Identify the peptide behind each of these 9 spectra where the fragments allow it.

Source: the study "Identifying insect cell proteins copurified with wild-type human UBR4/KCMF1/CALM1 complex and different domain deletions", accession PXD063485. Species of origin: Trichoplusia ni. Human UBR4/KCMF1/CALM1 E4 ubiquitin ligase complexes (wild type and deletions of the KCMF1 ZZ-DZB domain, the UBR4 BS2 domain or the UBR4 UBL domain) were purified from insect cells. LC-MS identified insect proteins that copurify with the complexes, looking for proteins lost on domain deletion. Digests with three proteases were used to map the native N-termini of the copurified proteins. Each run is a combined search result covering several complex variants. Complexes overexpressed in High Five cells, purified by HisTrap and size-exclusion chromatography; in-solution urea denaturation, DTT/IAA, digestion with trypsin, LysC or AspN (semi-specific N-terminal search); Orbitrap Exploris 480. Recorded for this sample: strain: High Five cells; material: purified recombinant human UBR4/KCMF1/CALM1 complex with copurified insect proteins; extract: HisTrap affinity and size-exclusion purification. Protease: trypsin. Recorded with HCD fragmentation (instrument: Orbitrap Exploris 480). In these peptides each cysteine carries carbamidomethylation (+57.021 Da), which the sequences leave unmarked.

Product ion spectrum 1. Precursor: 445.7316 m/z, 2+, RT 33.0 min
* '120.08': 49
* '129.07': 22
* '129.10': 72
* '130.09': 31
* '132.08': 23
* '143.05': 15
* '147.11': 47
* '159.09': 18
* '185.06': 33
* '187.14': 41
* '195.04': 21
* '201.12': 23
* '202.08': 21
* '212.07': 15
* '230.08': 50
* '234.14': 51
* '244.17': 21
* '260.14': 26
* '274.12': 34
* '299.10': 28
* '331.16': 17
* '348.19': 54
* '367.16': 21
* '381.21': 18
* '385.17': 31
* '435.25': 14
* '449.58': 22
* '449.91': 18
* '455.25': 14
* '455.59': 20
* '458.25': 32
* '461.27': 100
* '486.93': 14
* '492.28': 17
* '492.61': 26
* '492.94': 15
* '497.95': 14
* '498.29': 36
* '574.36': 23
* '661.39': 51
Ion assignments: 147.11 is y1 +K | 234.14 is y2 +S | 348.19 is y3 +N | 461.27 is y4 +L | 574.36 is y5 +L | 661.39 is y6 +S | 230.08 is b2 +DN | 129.10 is y1-H2O | 130.09 is y1-NH3 | 331.16 is y3-NH3 | 212.07 is b2-H2O | 299.10 is b3-H2O | 202.08 is a2 | 201.12 is internal SL
Ranking: {"DNSLLNSK": "near certain"}
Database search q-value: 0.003
Residues the ladder does not order: D1-N2

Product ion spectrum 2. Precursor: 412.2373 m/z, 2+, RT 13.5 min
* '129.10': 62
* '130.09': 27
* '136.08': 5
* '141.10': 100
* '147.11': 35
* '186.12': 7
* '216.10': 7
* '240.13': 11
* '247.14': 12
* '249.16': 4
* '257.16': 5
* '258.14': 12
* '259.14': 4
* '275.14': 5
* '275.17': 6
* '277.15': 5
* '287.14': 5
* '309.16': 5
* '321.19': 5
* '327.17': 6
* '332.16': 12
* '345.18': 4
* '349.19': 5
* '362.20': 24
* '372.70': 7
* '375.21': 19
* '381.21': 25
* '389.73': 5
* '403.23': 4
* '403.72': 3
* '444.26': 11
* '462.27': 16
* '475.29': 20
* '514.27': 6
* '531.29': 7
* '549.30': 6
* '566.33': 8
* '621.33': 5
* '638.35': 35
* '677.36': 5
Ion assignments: none
Ranking: no confident match

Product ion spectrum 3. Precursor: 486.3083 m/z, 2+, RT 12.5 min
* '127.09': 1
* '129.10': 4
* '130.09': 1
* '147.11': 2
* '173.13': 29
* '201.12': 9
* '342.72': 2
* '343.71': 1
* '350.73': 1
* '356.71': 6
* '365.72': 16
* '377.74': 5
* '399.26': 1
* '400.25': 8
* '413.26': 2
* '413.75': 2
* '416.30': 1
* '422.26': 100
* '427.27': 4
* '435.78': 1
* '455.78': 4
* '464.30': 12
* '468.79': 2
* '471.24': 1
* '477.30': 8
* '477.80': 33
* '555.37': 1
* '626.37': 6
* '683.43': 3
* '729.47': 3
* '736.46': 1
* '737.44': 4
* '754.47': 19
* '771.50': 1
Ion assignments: 147.11 is y1 +K | 416.30 is y3 +RL | 350.73 is y5²⁺ +QR | 771.50 is y6 +A | 435.78 is y7²⁺ +V | 201.12 is b2 +TV | 356.71 is b6²⁺ | 413.26 is b7²⁺ +L | 129.10 is y1-H2O | 130.09 is y1-NH3 | 555.37 is y4-NH3 | 683.43 is y5-NH3 | 754.47 is y6-NH3 | 377.74 is y6-NH3²⁺ | 427.27 is y7-NH3²⁺ | 173.13 is a2 | 477.30 is precursor-H2O²⁺ | 477.80 is precursor-NH3²⁺
Ranking: {"TVAQRRLK": "very likely"}
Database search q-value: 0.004
Taxon: Trichoplusia ni
Residues the ladder does not order: Q4-R5

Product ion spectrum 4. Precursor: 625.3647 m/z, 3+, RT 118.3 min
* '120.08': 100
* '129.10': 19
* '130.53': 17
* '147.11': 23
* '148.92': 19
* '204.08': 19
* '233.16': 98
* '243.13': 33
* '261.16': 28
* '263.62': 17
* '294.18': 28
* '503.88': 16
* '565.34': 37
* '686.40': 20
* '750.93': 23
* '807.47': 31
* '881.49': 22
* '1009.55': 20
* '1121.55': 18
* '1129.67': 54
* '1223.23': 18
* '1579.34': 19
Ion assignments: 147.11 is y1 +K | 294.18 is y2 +F | 1129.67 is y9 | 565.34 is y9²⁺ | 686.40 is y11²⁺ +LE | 750.93 is y12²⁺ +E | 807.47 is y13²⁺ +L | 261.16 is b2 +LF | 129.10 is y1-H2O | 233.16 is a2 | 243.13 is internal LE | 120.08 is imm. F
Ranking: {"LFLELEPQLRDIIFK": "very likely"}
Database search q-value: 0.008
Taxon: Trichoplusia ni
Residues the ladder does not order: L1-F2, L5-E6, P7-I13

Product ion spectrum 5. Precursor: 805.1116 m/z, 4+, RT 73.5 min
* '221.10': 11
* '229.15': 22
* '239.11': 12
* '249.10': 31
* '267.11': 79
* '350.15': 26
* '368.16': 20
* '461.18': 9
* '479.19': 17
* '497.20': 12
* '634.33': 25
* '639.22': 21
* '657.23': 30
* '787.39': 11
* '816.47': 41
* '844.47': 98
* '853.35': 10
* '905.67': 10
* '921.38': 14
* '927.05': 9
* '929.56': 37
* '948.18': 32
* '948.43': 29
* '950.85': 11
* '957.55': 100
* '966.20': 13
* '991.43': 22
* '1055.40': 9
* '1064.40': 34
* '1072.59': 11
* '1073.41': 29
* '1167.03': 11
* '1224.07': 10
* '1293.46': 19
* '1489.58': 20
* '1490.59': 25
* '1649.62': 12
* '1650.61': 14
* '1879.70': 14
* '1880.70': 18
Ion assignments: 229.15 is y2 +LP | 267.11 is b2 +EH | 368.16 is b3 +T | 497.20 is b4 +E | 657.23 is b5 +C | 853.35 is b7 +PV | 1073.41 is b18²⁺ | 927.05 is b24³⁺ | 957.55 is y9-H2O | 1224.07 is y22-NH3²⁺ | 249.10 is b2-H2O | 350.15 is b3-H2O | 479.19 is b4-H2O | 639.22 is b5-H2O | 1064.40 is b18-H2O²⁺ | 239.11 is a2 | 634.33 is internal PPDRPA
Ranking: {"EHTECPVSSCTCHCATLDPPDRPAPLLP": "very likely"}
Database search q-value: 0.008
Taxon: Trichoplusia ni
Residues the ladder does not order: E1-H2, P6-V7, S8-D18, P19-A24, P25-L26, L27-P28

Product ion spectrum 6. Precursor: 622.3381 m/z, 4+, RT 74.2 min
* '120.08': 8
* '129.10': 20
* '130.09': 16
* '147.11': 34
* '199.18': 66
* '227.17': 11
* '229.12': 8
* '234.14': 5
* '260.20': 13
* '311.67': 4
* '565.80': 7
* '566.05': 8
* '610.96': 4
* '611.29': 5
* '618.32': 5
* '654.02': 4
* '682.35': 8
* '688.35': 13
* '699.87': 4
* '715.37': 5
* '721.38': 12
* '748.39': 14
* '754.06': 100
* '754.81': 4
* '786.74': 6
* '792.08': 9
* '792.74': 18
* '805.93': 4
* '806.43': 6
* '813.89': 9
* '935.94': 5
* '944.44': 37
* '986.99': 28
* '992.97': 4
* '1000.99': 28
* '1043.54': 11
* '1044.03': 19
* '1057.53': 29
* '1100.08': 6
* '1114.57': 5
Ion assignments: 147.11 is y1 +K | 260.20 is y2 +I | 805.93 is y14²⁺ | 754.06 is y19³⁺ | 565.80 is y19⁴⁺ | 227.17 is b2 +LI | 618.32 is b15³⁺ | 1057.53 is b18²⁺ +FGG | 129.10 is y1-H2O | 130.09 is y1-NH3 | 199.18 is a2 | 120.08 is imm. F | 566.05 is y19⁴⁺ isotope | 806.43 is y14²⁺ isotope
Ranking: {"LIPRVCHNVNRVCYAFGGIIK": "very likely"}
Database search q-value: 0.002
Taxon: Trichoplusia ni
Residues the ladder does not order: P3-H7, N8-A15, F16-G18

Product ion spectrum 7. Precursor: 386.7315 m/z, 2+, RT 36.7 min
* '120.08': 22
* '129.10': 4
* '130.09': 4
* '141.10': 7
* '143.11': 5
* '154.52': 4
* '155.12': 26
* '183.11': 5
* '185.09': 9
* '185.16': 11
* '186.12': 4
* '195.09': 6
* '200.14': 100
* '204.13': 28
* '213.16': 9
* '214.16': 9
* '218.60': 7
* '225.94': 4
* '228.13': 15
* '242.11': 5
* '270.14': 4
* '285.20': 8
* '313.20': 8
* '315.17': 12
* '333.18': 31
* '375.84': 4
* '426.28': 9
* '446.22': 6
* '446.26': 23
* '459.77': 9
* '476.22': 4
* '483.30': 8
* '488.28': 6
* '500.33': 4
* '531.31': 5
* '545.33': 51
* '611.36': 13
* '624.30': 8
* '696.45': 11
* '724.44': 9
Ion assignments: 204.13 is y2 +GK | 333.18 is y3 +E | 446.26 is y4 +L | 545.33 is y5 +V | 228.13 is b2 +VQ | 129.10 is y1-H2O | 130.09 is y1-NH3 | 186.12 is y2-H2O | 315.17 is y3-H2O | 200.14 is a2 | 185.16 is internal VL-CO | 213.16 is internal VL
Ranking: {"VQVLEGK": "likely"}

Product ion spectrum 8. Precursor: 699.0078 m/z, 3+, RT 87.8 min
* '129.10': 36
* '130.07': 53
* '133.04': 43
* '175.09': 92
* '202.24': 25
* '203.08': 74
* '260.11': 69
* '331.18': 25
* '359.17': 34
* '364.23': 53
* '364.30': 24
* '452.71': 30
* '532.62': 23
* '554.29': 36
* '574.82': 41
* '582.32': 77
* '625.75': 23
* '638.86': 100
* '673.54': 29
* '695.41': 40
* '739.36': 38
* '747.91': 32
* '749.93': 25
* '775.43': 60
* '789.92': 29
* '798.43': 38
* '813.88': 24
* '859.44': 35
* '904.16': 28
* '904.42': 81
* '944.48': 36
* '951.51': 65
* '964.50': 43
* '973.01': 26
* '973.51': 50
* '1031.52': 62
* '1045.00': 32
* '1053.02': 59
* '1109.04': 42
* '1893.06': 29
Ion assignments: none
Ranking: no confident match

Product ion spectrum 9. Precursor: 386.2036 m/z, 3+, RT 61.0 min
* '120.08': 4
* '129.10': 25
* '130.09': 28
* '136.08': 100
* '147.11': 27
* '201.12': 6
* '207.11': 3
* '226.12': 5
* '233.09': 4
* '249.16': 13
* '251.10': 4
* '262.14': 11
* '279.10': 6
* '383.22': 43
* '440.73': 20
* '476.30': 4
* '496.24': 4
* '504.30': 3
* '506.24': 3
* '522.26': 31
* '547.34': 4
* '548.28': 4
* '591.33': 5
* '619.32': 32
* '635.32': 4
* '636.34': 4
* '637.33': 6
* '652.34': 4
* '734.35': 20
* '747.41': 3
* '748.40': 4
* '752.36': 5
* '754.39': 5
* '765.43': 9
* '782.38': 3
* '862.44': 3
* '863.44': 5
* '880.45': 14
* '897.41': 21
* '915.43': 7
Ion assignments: 147.11 is y1 +K | 262.14 is y2 +D | 496.24 is y4 +SF | 652.34 is y5 +R | 765.43 is y6 +L | 383.22 is y6²⁺ | 880.45 is y7 +D | 440.73 is y7²⁺ | 522.26 is y8²⁺ +Y | 748.40 is b6 | 129.10 is y1-H2O | 130.09 is y1-NH3 | 635.32 is y5-NH3 | 747.41 is y6-H2O | 862.44 is y7-H2O | 249.16 is a2 | 251.10 is internal YD-CO | 279.10 is internal YD | 504.30 is internal LRSF | 506.24 is internal RSFD | 548.28 is internal YDLR | 120.08 is imm. F | 136.08 is imm. Y
Ranking: {"LYDLRSFDK": "near certain"}
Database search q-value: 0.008
Taxon: Trichoplusia ni
Residues the ladder does not order: none